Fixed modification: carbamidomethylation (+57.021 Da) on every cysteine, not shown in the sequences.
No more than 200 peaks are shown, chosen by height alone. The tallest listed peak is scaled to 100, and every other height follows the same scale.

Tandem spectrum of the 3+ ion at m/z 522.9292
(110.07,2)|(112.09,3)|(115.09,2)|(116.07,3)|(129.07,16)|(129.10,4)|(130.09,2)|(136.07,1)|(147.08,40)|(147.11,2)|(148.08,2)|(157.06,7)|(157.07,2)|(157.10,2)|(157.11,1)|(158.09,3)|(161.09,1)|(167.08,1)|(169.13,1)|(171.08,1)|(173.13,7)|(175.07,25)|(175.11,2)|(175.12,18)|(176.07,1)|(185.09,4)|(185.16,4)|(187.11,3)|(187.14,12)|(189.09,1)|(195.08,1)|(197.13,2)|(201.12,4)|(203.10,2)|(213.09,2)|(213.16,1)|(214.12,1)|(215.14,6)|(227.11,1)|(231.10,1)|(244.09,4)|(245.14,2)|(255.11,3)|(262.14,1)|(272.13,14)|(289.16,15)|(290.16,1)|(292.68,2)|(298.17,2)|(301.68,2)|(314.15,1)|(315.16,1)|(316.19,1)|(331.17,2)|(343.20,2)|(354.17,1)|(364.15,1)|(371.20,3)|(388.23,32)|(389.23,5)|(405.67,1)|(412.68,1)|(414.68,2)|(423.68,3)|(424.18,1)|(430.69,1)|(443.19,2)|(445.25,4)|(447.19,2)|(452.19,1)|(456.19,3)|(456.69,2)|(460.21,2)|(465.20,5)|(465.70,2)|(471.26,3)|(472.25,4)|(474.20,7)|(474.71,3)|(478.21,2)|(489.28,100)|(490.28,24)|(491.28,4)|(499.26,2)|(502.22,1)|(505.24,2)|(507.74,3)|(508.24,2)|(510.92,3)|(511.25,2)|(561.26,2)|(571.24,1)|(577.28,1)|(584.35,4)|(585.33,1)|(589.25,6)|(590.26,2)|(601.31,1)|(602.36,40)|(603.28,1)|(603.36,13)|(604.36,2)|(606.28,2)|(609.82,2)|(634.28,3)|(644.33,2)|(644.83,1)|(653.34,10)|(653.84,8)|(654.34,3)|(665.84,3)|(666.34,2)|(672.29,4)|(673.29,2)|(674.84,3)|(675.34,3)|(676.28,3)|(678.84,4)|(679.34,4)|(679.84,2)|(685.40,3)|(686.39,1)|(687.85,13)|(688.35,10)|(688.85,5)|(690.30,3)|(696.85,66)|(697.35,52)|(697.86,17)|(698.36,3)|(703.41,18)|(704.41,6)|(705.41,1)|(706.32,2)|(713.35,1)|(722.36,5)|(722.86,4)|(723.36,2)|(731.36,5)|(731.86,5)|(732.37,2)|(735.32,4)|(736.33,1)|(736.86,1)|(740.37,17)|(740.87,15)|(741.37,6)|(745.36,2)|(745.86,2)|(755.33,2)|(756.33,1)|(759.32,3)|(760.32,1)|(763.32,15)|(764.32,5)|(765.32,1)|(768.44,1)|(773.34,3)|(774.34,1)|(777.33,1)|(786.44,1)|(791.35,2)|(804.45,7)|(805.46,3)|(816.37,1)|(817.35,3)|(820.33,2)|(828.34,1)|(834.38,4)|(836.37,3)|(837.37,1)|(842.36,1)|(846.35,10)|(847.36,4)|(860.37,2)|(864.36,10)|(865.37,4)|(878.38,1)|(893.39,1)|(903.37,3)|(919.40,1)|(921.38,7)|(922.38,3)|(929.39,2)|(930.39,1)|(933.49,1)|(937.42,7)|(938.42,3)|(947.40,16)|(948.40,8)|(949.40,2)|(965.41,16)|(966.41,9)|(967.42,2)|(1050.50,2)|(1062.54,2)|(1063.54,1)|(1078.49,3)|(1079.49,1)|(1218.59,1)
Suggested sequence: SSSSREETTLTVNR (confidence 99%)
Modified residues: none
Chemical formula: C61H107N21O27
Theoretical neutral mass: 1565.7645 Da
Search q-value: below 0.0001
Protein's organism: Sparus aurata
Labelled peaks: 112.09 = Imm-R-NH3, 147.08 = a_2, 148.08 = a_2 isotope, 157.06 = b_2-H2O, 157.11 = y_1-H2O, 158.09 = y_1-NH3, 173.13 = internal-TV-CO, 175.07 = b_2, 175.11 = internal-TT-CO, 175.12 = y_1, 176.07 = b_2 isotope, 185.09 = internal-TT-H2O, 187.14 = internal-TL-CO, 197.13 = internal-TL-H2O, 201.12 = internal-TV, 203.10 = internal-TT, 213.09 = internal-ET-H2O, 214.12 = internal-VN, 215.14 = internal-TL, 231.10 = internal-ET, 244.09 = b_3-H2O, 245.14 = y_4++, 272.13 = y_2-NH3, 289.16 = y_2, 290.16 = y_2 isotope, 292.68 = y_5-H2O++, 298.17 = internal-TTL-H2O, 301.68 = y_5++, 315.16 = internal-TVN, 316.19 = internal-TTL, 331.17 = internal-SSR, 343.20 = y_6-H2O++, 371.20 = y_3-NH3, 388.23 = y_3, 389.23 = y_3 isotope, 423.68 = b_8-H2O++, 424.18 = b_8-H2O++ isotope, 460.21 = internal-SSRE, 471.26 = y_4-H2O, 472.25 = y_4-NH3, 474.20 = b_9-H2O++, 474.71 = b_9-H2O++ isotope, 489.28 = y_4, 490.28 = y_4 isotope, 491.28 = y_4 2nd isotope, 502.22 = internal-SREE, 505.24 = b_5, 584.35 = y_5-H2O, 585.33 = y_5-NH3, 601.31 = y_10-NH3++, 602.36 = y_5, 603.36 = y_5 isotope, 604.36 = y_5 2nd isotope, 606.28 = a_6, 609.82 = y_10++, 634.28 = b_6, 644.33 = y_11-H2O++, 644.83 = y_11-H2O++ isotope, 653.34 = y_11++, 653.84 = y_11++ isotope, 654.34 = y_11++ 2nd isotope, 685.40 = y_6-H2O, 686.39 = y_6-H2O isotope, 687.85 = y_12-H2O++, 688.35 = y_12-H2O++ isotope, 688.85 = y_12-H2O++ 2nd isotope, 696.85 = y_12++, 697.35 = y_12++ isotope, 697.86 = y_12++ 2nd isotope, 698.36 = y_12++ 3rd isotope, 703.41 = y_6, 704.41 = y_6 isotope, 705.41 = y_6 2nd isotope, 731.36 = y_13-H2O++, 731.86 = y_13-H2O++ isotope, 732.37 = y_13-H2O++ 2nd isotope, 735.32 = a_7, 736.33 = a_7 isotope, 740.37 = y_13++, 740.87 = y_13++ isotope, 741.37 = y_13++ 2nd isotope, 763.32 = b_7, 764.32 = b_7 isotope, 765.32 = b_7 2nd isotope, 786.44 = y_7-H2O, 804.45 = y_7, 805.46 = y_7 isotope, 836.37 = a_8, 837.37 = a_8 isotope, 846.35 = b_8-H2O, 847.36 = b_8-H2O isotope, 864.36 = b_8, 865.37 = b_8 isotope, 933.49 = y_8, 937.42 = a_9, 938.42 = a_9 isotope, 947.40 = b_9-H2O, 948.40 = b_9-H2O isotope, 949.40 = b_9-H2O 2nd isotope, 965.41 = b_9, 966.41 = b_9 isotope, 967.42 = b_9 2nd isotope, 1050.50 = a_10, 1062.54 = y_9, 1063.54 = y_9 isotope, 1078.49 = b_10, 1079.49 = b_10 isotope

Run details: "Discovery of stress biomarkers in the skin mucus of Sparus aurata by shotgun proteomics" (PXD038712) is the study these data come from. The origin of the sample is Sparus aurata. Gilthead seabream were exposed to mild and more intense levels of different stressors (overcrowding, repeated net-handling, hypoxia) in triplicate tanks, with four fish per tank sampled. Skin mucus proteomes were profiled by shotgun proteomics to find minimally invasive stress biomarkers and stress-related pathway changes. Recorded for this sample: material: skin mucus; treatment: hypoxia. Protein cleavage by trypsin. Spectrometer: Q Exactive.